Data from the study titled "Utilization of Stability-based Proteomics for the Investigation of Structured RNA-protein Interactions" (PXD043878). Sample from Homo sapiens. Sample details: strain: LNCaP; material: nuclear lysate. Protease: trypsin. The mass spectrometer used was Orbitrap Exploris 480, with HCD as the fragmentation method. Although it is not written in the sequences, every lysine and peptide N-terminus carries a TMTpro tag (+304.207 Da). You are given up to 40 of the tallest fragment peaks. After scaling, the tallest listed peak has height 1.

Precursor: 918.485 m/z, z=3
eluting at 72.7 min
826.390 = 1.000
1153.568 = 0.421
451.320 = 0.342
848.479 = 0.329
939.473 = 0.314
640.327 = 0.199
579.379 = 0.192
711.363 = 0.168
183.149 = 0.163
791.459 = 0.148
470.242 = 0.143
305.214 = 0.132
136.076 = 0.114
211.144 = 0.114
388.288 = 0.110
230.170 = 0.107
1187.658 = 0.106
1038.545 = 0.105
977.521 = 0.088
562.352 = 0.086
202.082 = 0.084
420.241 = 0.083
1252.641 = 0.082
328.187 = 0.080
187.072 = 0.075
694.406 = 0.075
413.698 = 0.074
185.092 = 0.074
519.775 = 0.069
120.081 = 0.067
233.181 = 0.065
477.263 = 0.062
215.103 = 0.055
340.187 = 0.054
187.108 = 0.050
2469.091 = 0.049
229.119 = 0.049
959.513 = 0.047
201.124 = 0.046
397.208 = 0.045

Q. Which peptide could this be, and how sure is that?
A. DGYADIVDVLNSPLEGPDQK
Reliability: 0.99

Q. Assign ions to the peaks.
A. 451.320 y1; 579.379 y2; 694.406 y3; 791.459 y4; 848.479 y5; 977.521 y6; 1187.658 y8; 420.241 b1; 477.263 b2; 640.327 b3; 711.363 b4; 826.390 b5; 939.473 b6; 1038.545 b7; 1153.568 b8; 1252.641 b9; 562.352 y2-NH3; 959.513 y6-H2O; 183.149 PL-CO internal; 185.092 SP internal; 187.072 AD internal; 187.108 VD-CO internal; 201.124 DI-CO internal; 202.082 NS internal; 211.144 PL internal; 215.103 VD internal; 229.119 DI internal; 328.187 DIV internal; 340.187 PLE internal; 397.208 PLEG internal; 136.076 immonium Y; 305.214 whole tag

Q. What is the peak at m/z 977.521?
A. The ion y6 gives the peak at m/z 977.521; it corresponds to the last 6 residues (EGPDQK), charge 1+.

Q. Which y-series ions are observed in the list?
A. y1, y2, y3, y4, y5, y6 and y8.

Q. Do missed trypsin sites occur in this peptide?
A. No, none.